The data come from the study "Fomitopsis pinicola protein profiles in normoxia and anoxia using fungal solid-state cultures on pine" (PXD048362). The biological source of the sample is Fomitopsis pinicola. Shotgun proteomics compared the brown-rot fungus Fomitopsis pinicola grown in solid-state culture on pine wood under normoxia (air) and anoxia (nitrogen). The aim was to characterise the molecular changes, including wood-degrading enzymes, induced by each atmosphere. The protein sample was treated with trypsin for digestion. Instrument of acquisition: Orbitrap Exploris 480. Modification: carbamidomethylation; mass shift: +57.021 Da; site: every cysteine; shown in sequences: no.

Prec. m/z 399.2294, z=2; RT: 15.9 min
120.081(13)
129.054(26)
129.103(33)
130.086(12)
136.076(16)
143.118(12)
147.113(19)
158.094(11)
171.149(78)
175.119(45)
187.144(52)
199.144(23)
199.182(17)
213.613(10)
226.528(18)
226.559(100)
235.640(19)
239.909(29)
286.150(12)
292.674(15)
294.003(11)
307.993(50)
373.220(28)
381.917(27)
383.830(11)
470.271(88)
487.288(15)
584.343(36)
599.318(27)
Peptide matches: {"VVEPPTR": 0.90}
Calculated mass: 796.4443 Da | Mass error: -0.1 ppm | Explained intensity: 37% | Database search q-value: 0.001 | Protein: tRNA ligase (FOMPIDRAFT_1111366, S8ESC6) | Location: 314-320 | Observed mass: 796.444 Da
Peak labels: 175.119 [y1], 373.220 [y3], 470.271 [y4], 235.640 [y4^2], 599.318 [y5], 199.144 [b2], 158.094 [y1-17], 171.149 [a2]